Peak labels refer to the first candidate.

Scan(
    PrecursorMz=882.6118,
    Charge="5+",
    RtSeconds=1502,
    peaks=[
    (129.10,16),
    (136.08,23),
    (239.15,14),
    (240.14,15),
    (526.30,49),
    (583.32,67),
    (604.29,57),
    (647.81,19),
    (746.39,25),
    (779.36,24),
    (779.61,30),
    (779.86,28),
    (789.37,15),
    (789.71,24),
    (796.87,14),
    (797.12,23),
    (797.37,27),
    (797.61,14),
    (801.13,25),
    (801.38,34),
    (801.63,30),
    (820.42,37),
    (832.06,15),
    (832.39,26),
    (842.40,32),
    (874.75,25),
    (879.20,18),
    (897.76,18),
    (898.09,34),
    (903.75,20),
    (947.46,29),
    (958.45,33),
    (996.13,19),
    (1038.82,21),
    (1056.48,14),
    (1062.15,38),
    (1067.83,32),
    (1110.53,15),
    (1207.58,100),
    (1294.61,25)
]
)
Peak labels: y5+ (526.30), y6+ +G (583.32), y7+ +Y (746.39), y9+ +SN (947.46), y10+ +Y (1110.53), y11+ +P (1207.58), y11++ (604.29), y12+ +S (1294.61), y12++ (647.81), b18++ (958.45), b22+++ (789.37), b23+++ +Q (832.06), b24+++ +Q (874.75), b25+++ +S (903.75), b27+++ +YN (996.13), b28+++ +Q (1038.82), b29+++ +S (1067.83), y1-H2O+ (129.10), b2-H2O+ (239.15), b2-NH3+ (240.14), b16-NH3++ (842.40), immonium Y (136.08), b23+++ isotope (832.39)
Proposed peptides:
1) KQPHGGQQKPSYGSGYQSHQGQQQSYNQSPYSNYGPPQGK isolated at M+1 85%
PTMs: none
Chemical formula: C190H275N59O64
Calculated mass: 4407.0078 Da
Bonds covered: 13 of 39
Source protein: Interleukin enhancer-binding factor 3 (ILF3, Q12906)
Species: Homo sapiens
Order not fixed by the main ion series: K1-S18, H19-Q22, Y26-N27, S32-N33, P36-K40

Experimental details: Organism: Homo sapiens. Proteins were cut into peptides with trypsin. Peptide fragmentation: HCD.